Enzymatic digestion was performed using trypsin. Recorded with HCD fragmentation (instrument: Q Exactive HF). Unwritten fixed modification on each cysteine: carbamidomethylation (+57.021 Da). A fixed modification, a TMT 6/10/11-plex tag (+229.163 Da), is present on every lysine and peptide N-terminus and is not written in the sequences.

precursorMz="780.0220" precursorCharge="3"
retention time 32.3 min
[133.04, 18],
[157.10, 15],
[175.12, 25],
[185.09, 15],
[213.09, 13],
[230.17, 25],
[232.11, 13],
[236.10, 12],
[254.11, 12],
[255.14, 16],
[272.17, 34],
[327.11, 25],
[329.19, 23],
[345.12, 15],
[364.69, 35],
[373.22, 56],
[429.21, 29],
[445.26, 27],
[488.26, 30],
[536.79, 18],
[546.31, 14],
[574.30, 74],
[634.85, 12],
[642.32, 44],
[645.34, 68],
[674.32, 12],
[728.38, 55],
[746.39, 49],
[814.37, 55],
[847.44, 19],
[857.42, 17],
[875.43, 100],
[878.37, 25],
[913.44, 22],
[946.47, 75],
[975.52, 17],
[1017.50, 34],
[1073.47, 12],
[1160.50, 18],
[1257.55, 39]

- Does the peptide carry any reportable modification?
  Yes, it carries oxidation on M15.

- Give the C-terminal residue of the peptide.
  Arginine, written R.

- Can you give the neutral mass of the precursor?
  Using (m/z − 1.00728) × 3, the mass is 2337.044 Da.

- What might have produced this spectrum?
  SQEATEAAPSCVGDM(ox)ADTPR, probability 99%

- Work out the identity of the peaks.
  175.12 is y1, 272.17 is y2, 373.22 is y3, 878.37 is y8, 445.26 is b2, 574.30 is b3, 645.34 is b4, 746.39 is b5, 875.43 is b6, 946.47 is b7, 1017.50 is b8, 255.14 is y2-NH3, 642.32 is y6-CH4SO, 814.37 is y8-CH4SO, 913.44 is y9-CH4SO, 1073.47 is y10-CH4SO, 1160.50 is y11-CH4SO, 1257.55 is y12-CH4SO, 728.38 is b5-H2O, 857.42 is b6-H2O, 546.31 is a3, 847.44 is a6, 157.10 is int. VG, 185.09 is int. PS, 327.11 is int. PSC-H2O, 345.12 is int. PSC, 133.04 is imm C(cam), 230.17 is tag ion

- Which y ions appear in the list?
  y1, y2, y3 and y8.